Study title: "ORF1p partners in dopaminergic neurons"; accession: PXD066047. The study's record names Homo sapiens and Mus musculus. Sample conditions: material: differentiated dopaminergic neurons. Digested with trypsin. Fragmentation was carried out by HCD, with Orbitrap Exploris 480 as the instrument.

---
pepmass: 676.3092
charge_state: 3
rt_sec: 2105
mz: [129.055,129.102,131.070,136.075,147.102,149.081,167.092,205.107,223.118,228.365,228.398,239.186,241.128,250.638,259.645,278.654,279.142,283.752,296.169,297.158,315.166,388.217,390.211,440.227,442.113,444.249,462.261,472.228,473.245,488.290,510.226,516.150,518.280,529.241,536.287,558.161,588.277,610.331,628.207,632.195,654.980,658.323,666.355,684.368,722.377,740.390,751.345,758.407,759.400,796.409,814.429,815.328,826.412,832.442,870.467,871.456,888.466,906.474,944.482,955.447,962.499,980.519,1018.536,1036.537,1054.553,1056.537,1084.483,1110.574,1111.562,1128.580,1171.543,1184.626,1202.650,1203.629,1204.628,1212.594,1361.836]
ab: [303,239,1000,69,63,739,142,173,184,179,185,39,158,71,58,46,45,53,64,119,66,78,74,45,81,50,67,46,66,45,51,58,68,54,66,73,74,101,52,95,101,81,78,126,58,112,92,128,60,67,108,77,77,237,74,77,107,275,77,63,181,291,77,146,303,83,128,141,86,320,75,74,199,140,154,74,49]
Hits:
- (+42.01)-SNPRSLEEEKYDM(+15.99)SGAR | probable
Chemical formula: C82H131N25O33S; Error: -0.2 ppm; Share of listed intensity explained: 10%; Cleavages seen: 5 of 16; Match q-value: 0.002; Protein's organism: Homo sapiens; Residues whose order the peaks leave open: S1-E7, Y11-M13, S14-R17
Annotation:
m/z 136.075: imm Y
m/z 390.211: y4
m/z 472.228: y8 2+
m/z 473.245: y5-CH4SO
m/z 588.277: y6-CH4SO
m/z 654.980: precursor-CH4SO 3+
m/z 751.345: y7-CH4SO
m/z 815.328: y7
m/z 826.412: b7
m/z 955.447: b8
m/z 1084.483: b9
m/z 1212.594: b10